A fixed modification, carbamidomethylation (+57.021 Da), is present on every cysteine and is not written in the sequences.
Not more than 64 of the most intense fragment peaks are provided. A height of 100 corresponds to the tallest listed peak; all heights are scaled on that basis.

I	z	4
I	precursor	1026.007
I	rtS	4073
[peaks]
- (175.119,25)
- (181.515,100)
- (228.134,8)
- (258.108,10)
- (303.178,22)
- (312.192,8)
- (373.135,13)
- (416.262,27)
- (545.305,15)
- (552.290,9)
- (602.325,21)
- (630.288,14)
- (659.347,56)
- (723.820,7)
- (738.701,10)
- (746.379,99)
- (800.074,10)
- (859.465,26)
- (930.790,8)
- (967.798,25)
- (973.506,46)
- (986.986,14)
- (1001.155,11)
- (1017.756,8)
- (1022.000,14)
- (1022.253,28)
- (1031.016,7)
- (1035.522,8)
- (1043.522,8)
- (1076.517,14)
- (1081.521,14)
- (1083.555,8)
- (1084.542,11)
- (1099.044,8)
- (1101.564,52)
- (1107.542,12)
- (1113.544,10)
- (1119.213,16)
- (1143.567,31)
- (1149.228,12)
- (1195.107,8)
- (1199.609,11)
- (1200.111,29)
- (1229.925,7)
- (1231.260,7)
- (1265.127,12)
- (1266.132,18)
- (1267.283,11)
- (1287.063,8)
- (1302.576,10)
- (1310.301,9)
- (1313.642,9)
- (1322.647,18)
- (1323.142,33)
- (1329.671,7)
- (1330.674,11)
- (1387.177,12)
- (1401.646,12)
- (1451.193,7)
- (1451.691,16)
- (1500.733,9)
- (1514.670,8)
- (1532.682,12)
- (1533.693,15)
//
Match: ESYIHPQFNADVMKPLTIEALMDQEVQNLSGGELQR
Estimated probability: 99%
Modifications: none
Formula: C178H282N48O59S2
Calculated mass: 4099.9983 Da
Share of listed intensity explained: 68%
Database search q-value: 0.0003
Species: Chlamydomonas reinhardtii
Neutral mass: 4099.999 Da
Peaks accounted for:
175.119: y1
228.134: VQ internal
258.108: QE internal
303.178: y2
312.192: PLT internal
373.135: DQE internal
416.262: y3
545.305: y4
602.325: y5
630.288: b5
659.347: y6
738.701: b19(3+)
746.379: y7
800.074: b21(3+)
859.465: y8
967.798: b25(3+)
973.506: y9
1081.521: b28(3+)
1083.555: y10-H2O
1084.542: y10-NH3
1099.044: b19-NH3(2+)
1101.564: y10
1107.542: b19(2+)
1119.213: b29(3+)
1199.609: b21(2+)
1200.111: b21(2+) iso1
1265.127: b22(2+)
1302.576: b11
1313.642: b23-H2O(2+)
1322.647: b23(2+)
1323.142: b23(2+) iso1
1329.671: y12
1330.674: y12 iso1
1401.646: b12
1451.193: b25(2+)
1451.691: b25(2+) iso1
1500.733: b26(2+)
1514.670: b13-H2O
1532.682: b13
1533.693: b13 iso1

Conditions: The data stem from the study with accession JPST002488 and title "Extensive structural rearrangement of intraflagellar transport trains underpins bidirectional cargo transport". This sample is of Chlamydomonas reinhardtii origin. Sample details: strain: CC-4422 (dhc1b-3, mt+); genotype: dhc1b-3 temperature-sensitive dynein-2 heavy chain mutant; material: cilia; treatment: 34 °C for 10 hours, in situ DSSO cross-linking; medium: Tris-acetate-phosphate (TAP); extract: DSSO cross-linked peptides, size exclusion chromatography fraction; fraction: SEC B2. Digested with trypsin. The mass spectrometer was Orbitrap Eclipse.